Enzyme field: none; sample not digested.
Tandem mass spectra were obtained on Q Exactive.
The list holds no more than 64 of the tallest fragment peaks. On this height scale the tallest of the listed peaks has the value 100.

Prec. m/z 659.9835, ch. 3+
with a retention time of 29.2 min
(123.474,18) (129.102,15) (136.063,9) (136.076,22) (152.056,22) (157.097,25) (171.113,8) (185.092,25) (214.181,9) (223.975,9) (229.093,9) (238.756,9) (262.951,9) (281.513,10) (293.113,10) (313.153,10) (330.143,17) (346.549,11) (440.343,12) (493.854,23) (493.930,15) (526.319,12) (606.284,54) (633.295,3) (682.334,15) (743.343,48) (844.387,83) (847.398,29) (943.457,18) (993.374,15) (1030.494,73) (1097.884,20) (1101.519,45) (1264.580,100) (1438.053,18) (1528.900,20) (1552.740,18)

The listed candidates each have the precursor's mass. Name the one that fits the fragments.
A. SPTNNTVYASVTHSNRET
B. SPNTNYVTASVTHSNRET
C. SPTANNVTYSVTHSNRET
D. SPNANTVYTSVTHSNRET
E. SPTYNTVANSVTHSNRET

A. Matched b and y ion counts: 9 for A, 7 for B, 6 for C, 7 for D and 6 for E.

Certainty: very high, 99%
Marked peaks: 606.28 y(5), 743.34 y(6), 844.39 y(7), 943.46 y(8), 1030.49 y(9), 1101.52 y(10), 1264.58 y(11), 682.33 y(12)++, 185.09 b(2), 157.10 a(2), 229.09 internal NN, 313.15 internal PTN, 330.14 internal TNN, 136.08 imm Y